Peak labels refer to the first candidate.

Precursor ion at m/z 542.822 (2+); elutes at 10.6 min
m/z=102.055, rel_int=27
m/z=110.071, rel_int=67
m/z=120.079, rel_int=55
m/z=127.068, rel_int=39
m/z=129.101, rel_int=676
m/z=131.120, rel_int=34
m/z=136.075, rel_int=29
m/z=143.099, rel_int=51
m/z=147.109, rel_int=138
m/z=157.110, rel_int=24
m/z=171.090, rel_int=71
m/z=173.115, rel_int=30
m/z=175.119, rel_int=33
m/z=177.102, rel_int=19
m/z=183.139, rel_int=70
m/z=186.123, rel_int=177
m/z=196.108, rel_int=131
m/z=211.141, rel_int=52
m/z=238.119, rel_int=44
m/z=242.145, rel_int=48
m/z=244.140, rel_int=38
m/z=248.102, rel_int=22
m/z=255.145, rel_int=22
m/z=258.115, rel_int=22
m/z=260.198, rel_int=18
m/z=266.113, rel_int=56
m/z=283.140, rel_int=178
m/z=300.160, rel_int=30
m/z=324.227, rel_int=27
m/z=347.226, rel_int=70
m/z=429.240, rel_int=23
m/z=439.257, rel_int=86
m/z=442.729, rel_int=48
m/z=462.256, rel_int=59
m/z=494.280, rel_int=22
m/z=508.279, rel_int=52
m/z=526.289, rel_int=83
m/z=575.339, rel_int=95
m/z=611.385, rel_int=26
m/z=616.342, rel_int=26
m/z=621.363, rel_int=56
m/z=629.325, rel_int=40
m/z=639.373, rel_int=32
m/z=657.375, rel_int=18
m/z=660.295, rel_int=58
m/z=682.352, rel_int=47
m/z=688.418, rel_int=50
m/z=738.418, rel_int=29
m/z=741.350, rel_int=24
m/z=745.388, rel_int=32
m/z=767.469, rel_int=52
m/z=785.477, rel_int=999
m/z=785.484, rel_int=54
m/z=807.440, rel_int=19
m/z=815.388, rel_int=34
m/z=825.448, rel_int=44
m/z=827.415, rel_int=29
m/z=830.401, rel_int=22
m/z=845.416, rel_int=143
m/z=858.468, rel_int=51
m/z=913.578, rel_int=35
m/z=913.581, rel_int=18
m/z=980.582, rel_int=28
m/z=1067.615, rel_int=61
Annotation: 260.198 (y2); 347.226 (y3); 462.256 (y4); 575.339 (y5); 688.418 (y6); 785.477 (y7); 913.578 (y8); 738.418 (b7); 825.448 (b8); 129.101 (y1-18); 767.469 (y7-18); 283.140 (b3-17); 807.440 (b8-18); 324.227 (int(PIL)); 439.257 (int(PILD)); 526.289 (int(PILDS)); 639.373 (int(PILDSI))
Putative IDs:
1. NGKPILDSIK: 99%
Mods: none; Elemental formula: C48H85N13O15

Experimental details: Protease: trypsin.